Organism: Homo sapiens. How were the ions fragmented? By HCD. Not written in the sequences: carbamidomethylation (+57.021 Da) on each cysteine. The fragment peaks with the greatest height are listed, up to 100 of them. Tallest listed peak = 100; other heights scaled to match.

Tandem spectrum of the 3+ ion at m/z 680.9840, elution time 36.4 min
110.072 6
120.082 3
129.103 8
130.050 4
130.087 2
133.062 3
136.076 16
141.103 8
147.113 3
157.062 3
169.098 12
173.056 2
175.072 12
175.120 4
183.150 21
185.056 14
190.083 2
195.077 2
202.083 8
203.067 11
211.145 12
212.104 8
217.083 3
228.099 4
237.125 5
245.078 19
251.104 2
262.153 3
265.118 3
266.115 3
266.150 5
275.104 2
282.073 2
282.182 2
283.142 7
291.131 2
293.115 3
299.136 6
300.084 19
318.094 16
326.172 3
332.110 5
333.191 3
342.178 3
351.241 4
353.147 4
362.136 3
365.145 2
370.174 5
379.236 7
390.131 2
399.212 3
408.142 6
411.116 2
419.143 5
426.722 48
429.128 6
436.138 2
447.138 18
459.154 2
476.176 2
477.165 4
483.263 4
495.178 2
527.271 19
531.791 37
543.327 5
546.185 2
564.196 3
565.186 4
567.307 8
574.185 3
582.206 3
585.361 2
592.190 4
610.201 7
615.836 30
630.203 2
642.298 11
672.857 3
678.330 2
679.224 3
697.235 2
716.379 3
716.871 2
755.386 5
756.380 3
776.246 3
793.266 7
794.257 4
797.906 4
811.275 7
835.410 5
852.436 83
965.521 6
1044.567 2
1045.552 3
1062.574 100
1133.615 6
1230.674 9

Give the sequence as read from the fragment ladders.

Precursor m/z = 680.9840, charge = 3+, neutral mass = 2039.930 Da.

With water plus a proton (19.018) as the starting point, the y ladder from the C-terminus reads:
y1 175.120: +156.102 = R
y2 262.153: +87.033 = S
y3 399.212: +137.059 = H
y4 527.271: +128.059 = Q
y5 642.298: +115.027 = D
y6 755.386: +113.088 = L/I
y7 852.436: +97.050 = P
y8 965.521: +113.085 = L/I
y9 1062.574: +97.053 = P
y10 1133.615: +71.041 = A
y11 1230.674: +97.059 = P
From: last y ion; to: whole peptide (MH+); difference: 810.26 = an unread stretch

b series | from N-terminus | start H+ (1.007):
b2 203.067: +202.060 = a gap that fits A + M, or D + S (order open)
b3 318.094: +115.027 = D
b4 447.138: +129.044 = E
b5 610.201: +163.063 = Y
b6 697.235: +87.034 = S
b7 811.275: +114.040 = N

Putting the steps together: {202.060}DEYSNPAPLPLDQHSR. This is not a full sequence. L stands for leucine or isoleucine, which have the same mass.

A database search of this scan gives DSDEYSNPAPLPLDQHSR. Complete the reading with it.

202.060: DS, 202.059 by calculation
Calculated mass 2039.918 Da; observed 2039.930 Da.

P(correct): 0.99
Peak labels: 1062.574 [y9], 852.436 [y7], 426.722 [y7(2+)], 531.791 [y9(2+)], 615.836 [y11(2+)], 183.150 [int. PL-28], 245.078 [int. DE], 300.084 [b3-18], 527.271 [y4], 447.138 [b4], 318.094 [b3], 136.076 [imm Y], 185.056 [b2-18], 169.098 [int. PA], 211.145 [int. PL], 175.072 [a2], 203.067 [b2], 642.298 [y5], 1230.674 [y11], 202.083 [int. SN], 141.103 [int. PA-28], 567.307 [y10(2+)], 212.104 [int. NP], 811.275 [b7], 610.201 [b5], 379.236 [int. PAPL], 283.142 [int. NPA], 793.266 [b7-18], 429.128 [b4-18], 408.142 [int. DEY], 299.136 [int. SNP], 1133.615 [y10], 110.072 [imm H], 965.521 [y8], 419.143 [a4], 835.410 [y7-17], 755.386 [y6], 370.174 [int. SNPA], 266.150 [int. PAP], 332.110 [int. SDE], 797.906 [y14(2+)], 175.120 [y1], 592.190 [b5-18], 483.263 [y8(2+)], 794.257 [b7-17], 262.153 [y2], 679.224 [b6-18], 582.206 [a5], 326.172 [int. PLD], 399.212 [y3], 217.083 [int. DE-28], 672.857 [y12(2+)], 1045.552 [y9-17], 265.118 [int. EY-28], 716.379 [y13(2+)], 293.115 [int. EY], 495.178 [int. SDEY], 251.104 [int. YS], 697.235 [b6], 365.145 [int. YSN], 275.104 [int. EY-18], 282.182 [int. APL], 390.131 [int. DEY-18], 1044.567 [y9-18]